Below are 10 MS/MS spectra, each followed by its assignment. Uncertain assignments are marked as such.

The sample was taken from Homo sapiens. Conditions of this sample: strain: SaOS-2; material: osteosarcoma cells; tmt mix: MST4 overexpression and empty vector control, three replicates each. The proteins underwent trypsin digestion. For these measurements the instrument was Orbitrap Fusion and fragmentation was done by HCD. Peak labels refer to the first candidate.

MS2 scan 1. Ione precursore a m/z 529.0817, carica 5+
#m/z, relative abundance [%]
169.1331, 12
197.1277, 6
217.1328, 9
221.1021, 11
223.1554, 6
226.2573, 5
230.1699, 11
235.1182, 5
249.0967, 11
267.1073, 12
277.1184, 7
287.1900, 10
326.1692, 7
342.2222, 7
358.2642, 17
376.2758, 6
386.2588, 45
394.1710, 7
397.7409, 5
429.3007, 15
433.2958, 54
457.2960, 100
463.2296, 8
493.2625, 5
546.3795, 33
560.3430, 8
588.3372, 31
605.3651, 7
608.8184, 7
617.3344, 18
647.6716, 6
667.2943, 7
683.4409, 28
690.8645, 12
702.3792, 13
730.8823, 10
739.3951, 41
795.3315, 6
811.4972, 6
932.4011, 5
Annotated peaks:
- int(PV-CO), 169.1331
- int(PV), 197.1277
- tag ion, 230.1699
- int(HP), 235.1182
- int(EH-H2O), 249.0967
- int(EH), 267.1073
- b1, 287.1900
- int(PVE), 326.1692
- y4(2+), 342.2222
- a2, 358.2642
- y1, 376.2758
- b2, 386.2588
- y5-NH3(2+), 397.7409
- a3, 429.3007
- y2, 433.2958
- b3, 457.2960
- int(PVEH), 463.2296
- y12(3+), 493.2625
- y3, 546.3795
- a4, 560.3430
- b4, 588.3372
- y10-NH3(2+), 608.8184
- y10(2+), 617.3344
- y4, 683.4409
- y11(2+), 690.8645
- b5, 702.3792
- y12-NH3(2+), 730.8823
- y12(2+), 739.3951
- y5, 811.4972
Potential peptides: {"[+229.1629]-GVAMNPVEHPFGGGNHQHIGK[+229.1629]": "99%"}
Modifications: a TMT 6/10/11-plex tag on the N-terminus and a TMT 6/10/11-plex tag on K21; Chemical formula: C111[13C]8H183N33[15N]2O31S; Matched intensity: 88%

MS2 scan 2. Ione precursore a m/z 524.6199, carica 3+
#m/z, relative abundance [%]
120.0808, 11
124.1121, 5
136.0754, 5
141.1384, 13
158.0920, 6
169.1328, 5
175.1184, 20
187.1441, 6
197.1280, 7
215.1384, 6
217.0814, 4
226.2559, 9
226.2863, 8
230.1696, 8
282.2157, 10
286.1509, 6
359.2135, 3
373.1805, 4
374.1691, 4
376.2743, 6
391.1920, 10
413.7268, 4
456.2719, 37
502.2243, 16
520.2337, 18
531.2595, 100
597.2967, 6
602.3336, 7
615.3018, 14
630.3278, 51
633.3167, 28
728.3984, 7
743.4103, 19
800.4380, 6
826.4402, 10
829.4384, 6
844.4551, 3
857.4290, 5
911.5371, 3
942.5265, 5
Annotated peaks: none
Potential peptides: no reliable match

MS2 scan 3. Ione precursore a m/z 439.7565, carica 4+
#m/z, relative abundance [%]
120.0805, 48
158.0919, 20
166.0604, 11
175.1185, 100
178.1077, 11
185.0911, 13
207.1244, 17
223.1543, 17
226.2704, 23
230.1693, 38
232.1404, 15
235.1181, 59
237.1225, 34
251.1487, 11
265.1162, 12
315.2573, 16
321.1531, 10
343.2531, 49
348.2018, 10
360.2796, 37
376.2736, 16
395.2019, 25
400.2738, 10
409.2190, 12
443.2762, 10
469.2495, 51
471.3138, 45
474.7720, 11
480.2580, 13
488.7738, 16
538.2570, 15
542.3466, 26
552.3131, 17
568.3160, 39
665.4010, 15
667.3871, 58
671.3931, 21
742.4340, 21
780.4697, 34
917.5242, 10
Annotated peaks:
- y1-NH3, 158.0919
- y1, 175.1185
- int(PH-CO), 207.1244
- int(HI-CO), 223.1543
- tag ion, 230.1693
- y2, 232.1404
- int(PH), 235.1181
- int(HI), 251.1487
- a1, 315.2573
- b1, 343.2531
- int(PHI), 348.2018
- y4-NH3, 395.2019
- y5, 469.2495
- b2, 471.3138
- b7-NH3(2+), 480.2580
- b7(2+), 488.7738
- b3, 542.3466
- y6, 568.3160
- y7, 667.3871
- b4, 671.3931
- b5, 742.4340
- y8, 780.4697
- y9, 917.5242
Potential peptides: {"[+229.1629]-LQAEAPHIVVGT[-18.0106]PGR": "85%", "something else": "15%"}
Modifications: a TMT 6/10/11-plex tag on the N-terminus and dehydration on T12; Chemical formula: C76[13C]4H131N22[15N]O21; Matched intensity: 70%

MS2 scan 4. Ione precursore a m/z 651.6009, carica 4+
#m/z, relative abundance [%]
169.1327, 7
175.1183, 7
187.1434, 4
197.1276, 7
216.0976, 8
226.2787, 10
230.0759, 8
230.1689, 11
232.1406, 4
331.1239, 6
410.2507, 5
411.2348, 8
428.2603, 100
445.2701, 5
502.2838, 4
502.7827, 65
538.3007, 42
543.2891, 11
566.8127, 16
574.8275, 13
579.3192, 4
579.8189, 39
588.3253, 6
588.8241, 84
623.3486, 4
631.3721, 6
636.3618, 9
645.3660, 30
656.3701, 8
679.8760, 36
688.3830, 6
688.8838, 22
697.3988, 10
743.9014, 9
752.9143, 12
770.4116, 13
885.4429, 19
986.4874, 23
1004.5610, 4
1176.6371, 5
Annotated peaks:
- int(PV-CO), 169.1327
- y1, 175.1183
- int(PV), 197.1276
- int(SQ), 216.0976
- int(N[+0.9840]N), 230.0759
- tag ion, 230.1689
- y2, 232.1406
- int(TN[+0.9840]N), 331.1239
- y4-H2O, 410.2507
- y4-NH3, 411.2348
- y4, 428.2603
- b4(2+), 445.2701
- b5(2+), 502.7827
- b6(2+), 538.3007
- y5, 543.2891
- b7-H2O(2+), 579.8189
- b7(2+), 588.8241
- b8-H2O(2+), 636.3618
- b8(2+), 645.3660
- y6, 656.3701
- b9-H2O(2+), 679.8760
- b9(2+), 688.8838
- b10-H2O(2+), 743.9014
- b10(2+), 752.9143
- y7, 770.4116
- y8, 885.4429
- y9, 986.4874
- b5, 1004.5610
- b7, 1176.6371
Potential peptides: {"[+229.1629]-K[+229.1629]AC[+57.0215]ADATLSQITN[+0.9840]NIDPVGR": "95%"}
Modifications: a TMT 6/10/11-plex tag on the N-terminus, a TMT 6/10/11-plex tag on K1, carbamidomethylation on C3 and deamidation on N13; Chemical formula: C104[13C]8H189N29[15N]2O37S; Matched intensity: 88%

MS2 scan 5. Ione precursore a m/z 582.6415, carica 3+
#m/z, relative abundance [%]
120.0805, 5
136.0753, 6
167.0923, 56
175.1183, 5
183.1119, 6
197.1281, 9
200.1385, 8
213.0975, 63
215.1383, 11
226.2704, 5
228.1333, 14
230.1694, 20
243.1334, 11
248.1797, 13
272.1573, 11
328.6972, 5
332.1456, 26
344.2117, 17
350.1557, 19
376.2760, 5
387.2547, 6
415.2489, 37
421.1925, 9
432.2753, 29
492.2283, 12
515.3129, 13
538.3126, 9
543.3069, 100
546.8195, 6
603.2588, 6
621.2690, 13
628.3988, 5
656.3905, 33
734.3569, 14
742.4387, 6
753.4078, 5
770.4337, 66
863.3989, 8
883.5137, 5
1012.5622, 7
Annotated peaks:
- int(LN-CO), 200.1385
- y1, 213.0975
- int(IE-CO), 215.1383
- int(LN), 228.1333
- tag ion, 230.1694
- int(IE), 243.1334
- y2-H2O, 332.1456
- b1, 344.2117
- y2, 350.1557
- a2, 387.2547
- b2, 415.2489
- y3, 421.1925
- y4, 492.2283
- a3, 515.3129
- b3, 543.3069
- y5-H2O, 603.2588
- y5, 621.2690
- a4, 628.3988
- b4, 656.3905
- y6, 734.3569
- a5, 742.4387
- b5-NH3, 753.4078
- b5, 770.4337
- y7, 863.3989
- b6, 883.5137
- b7, 1012.5622
Potential peptides: {"[+229.1629]-NAQLNIELEAAHH[+57.0215]": "75%", "something else": "25%"}

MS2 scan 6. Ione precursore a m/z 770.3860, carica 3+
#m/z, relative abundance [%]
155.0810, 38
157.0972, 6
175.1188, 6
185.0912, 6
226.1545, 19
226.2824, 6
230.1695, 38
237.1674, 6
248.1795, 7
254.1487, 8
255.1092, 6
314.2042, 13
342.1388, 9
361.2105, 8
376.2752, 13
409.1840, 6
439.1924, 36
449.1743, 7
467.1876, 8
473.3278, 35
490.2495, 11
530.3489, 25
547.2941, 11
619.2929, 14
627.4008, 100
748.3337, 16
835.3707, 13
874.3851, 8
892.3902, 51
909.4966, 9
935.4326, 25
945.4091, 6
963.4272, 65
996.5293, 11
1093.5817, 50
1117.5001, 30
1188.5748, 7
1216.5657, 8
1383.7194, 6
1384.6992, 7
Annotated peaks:
- int(PG), 155.0810
- int(GV), 157.0972
- int(PS), 185.0912
- tag ion, 230.1695
- y2(2+), 237.1674
- int(PGV), 254.1487
- y4(2+), 314.2042
- b1, 361.2105
- y1, 376.2752
- int(PSGN[-17.0265]GA), 467.1876
- y2, 473.3278
- b2, 490.2495
- y3, 530.3489
- y10(2+), 547.2941
- b3, 619.2929
- y4, 627.4008
- b4, 748.3337
- b5, 835.3707
- b6-H2O, 874.3851
- b6, 892.3902
- y8, 909.4966
- a7, 935.4326
- b7-H2O, 945.4091
- b7, 963.4272
- y9, 996.5293
- y10, 1093.5817
- b9, 1117.5001
- a10, 1188.5748
- b10, 1216.5657
Potential peptides: {"[+229.1629]-MEEESGAPGVPSGN[-17.0265]GAPGPK[+229.1629]": "70%", "something else": "30%"}

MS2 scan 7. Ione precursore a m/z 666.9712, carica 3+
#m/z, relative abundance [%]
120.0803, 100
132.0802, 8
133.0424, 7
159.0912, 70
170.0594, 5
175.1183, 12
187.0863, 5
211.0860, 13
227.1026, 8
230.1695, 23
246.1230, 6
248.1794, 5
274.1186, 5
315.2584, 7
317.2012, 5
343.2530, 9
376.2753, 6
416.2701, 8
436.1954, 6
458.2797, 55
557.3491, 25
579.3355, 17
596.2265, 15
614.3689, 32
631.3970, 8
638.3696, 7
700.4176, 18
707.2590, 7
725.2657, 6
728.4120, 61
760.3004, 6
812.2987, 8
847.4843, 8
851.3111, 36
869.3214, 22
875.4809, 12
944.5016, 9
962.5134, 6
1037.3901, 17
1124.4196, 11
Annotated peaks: none
Potential peptides: unidentified

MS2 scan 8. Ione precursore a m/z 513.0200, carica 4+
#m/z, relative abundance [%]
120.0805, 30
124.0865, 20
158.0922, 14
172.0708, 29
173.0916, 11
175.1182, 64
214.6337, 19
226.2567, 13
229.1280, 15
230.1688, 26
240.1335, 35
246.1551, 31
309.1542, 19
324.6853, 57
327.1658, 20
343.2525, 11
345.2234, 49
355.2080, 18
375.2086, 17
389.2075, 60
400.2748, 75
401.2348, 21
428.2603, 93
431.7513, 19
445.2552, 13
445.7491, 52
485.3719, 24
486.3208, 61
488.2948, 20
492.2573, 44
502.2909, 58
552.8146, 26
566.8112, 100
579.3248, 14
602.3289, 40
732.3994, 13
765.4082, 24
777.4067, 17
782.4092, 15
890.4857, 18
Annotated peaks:
- F immonium, 120.0805
- y1-NH3, 158.0922
- y1, 175.1182
- y2-NH3, 229.1280
- tag ion, 230.1688
- y2, 246.1551
- b3(2+), 324.6853
- y3, 345.2234
- b4(2+), 389.2075
- y4-CH4SO, 428.2603
- b5(2+), 445.7491
- y4, 492.2573
- b6(2+), 502.2909
- b7(2+), 566.8112
- b8(2+), 602.3289
- b4, 777.4067
- y8-CH4SO, 782.4092
- b5, 890.4857
Potential peptides: {"[+229.1629]-RFDEILEAS[-18.0106]DGIM[+15.9949]VAR": "60%", "[+229.1629]-RFDEILEASD[-18.0106]GIM[+15.9949]VAR": "25%", "something else": "15%"}

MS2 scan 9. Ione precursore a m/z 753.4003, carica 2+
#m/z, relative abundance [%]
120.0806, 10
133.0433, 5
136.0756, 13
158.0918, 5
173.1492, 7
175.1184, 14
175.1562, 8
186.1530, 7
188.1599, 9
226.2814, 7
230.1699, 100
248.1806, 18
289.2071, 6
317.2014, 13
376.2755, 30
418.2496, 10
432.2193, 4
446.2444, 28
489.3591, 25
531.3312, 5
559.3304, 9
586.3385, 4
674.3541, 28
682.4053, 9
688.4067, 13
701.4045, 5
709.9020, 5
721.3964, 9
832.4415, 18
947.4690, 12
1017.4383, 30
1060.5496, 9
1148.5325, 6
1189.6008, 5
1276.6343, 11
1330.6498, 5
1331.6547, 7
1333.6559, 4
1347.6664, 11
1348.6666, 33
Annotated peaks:
- tag ion, 230.1699
- a1, 289.2071
- b1, 317.2014
- y1, 376.2755
- a2, 418.2496
- b2, 446.2444
- y2, 489.3591
- a3, 531.3312
- b3, 559.3304
- b4, 674.3541
- y4, 701.4045
- y5, 832.4415
- y6, 947.4690
- b7, 1017.4383
- y7, 1060.5496
- y8, 1189.6008
Potential peptides: {"[+229.1629]-SEIDMN[-17.0265]DIK[+229.1629]": "75%", "something else": "25%"}

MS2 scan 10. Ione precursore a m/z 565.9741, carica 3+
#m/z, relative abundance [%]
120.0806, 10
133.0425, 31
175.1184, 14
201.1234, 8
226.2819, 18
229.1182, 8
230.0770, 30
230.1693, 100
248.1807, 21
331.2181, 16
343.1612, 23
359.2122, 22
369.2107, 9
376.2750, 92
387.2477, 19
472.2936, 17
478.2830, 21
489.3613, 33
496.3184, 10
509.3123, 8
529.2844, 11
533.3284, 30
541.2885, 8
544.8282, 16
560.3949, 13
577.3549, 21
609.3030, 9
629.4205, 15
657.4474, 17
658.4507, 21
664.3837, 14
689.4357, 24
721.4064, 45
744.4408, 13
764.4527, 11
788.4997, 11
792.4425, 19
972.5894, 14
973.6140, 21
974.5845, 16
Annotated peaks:
- F immonium, 120.0806
- C(cam) immonium, 133.0425
- tag ion, 230.1693
- b1, 331.2181
- y1, 376.2750
- b2, 478.2830
- y2, 489.3613
- b3, 577.3549
- y4, 629.4205
- b4, 664.3837
- b5, 721.4064
- y5, 744.4408
- a6, 764.4527
- b6, 792.4425
Potential peptides: {"[+229.1629]-TFVSGAC[+57.0215]DAS[-18.0106]IK[+229.1629]": "85%", "something else": "15%"}
Modifications: a TMT 6/10/11-plex tag on the N-terminus, carbamidomethylation on C7, dehydration on S10 and a TMT 6/10/11-plex tag on K12; Chemical formula: C69[13C]8H124N16[15N]2O22S; Matched intensity: 51%